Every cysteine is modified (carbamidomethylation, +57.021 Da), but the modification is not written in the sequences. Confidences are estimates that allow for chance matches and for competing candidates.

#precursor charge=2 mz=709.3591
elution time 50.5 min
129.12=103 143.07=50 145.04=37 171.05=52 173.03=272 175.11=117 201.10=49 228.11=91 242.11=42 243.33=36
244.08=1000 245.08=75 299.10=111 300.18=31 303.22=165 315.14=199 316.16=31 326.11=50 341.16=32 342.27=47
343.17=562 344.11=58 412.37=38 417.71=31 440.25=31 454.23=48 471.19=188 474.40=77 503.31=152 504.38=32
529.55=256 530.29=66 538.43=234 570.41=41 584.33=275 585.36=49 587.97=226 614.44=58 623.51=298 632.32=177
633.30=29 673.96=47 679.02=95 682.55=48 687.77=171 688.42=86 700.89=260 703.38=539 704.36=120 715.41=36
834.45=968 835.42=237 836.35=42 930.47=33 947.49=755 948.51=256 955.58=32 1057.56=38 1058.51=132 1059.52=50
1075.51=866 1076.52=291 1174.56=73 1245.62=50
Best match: [Carbamyl]-EAVQLMAEAEKR
Reliability: probable
Mods: carbamylation on the N-terminus
Error: +0.4 ppm
Share of listed intensity explained: 81%
Bonds covered: 10 of 11
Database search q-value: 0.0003
Observed mass: 1416.704 Da
Order taken from the database: A9-E10
Matched peaks:
ion	m/z
a1	145.04
b1	173.03
y1	175.11
b2	244.08
y2	303.22
a3	315.14
b3-NH3	326.11
b3	343.17
y7++	417.71
b4-NH3	454.23
b4	471.19
y8++	474.40
y4	503.31
y4 M+1	504.38
y9++	538.43
b5	584.33
b5 M+1	585.36
y10++	587.97
y11++	623.51
y5	632.32
y5 M+1	633.30
y6	703.38
y6 M+1	704.36
b6	715.41
y7	834.45
y7 M+1	835.42
y8-NH3	930.47
y8	947.49
y8 M+1	948.51
y9-H2O	1057.56
y9-NH3	1058.51
y9-NH3 M+1	1059.52
y9	1075.51
y9 M+1	1076.52
y10	1174.56
y11	1245.62

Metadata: Species: Mus musculus. Protease for the digest: trypsin. Note that the data were acquired on Orbitrap Fusion ETD with HCD fragmentation. Fragments were measured at unit resolution, so match them within 0.5 m/z.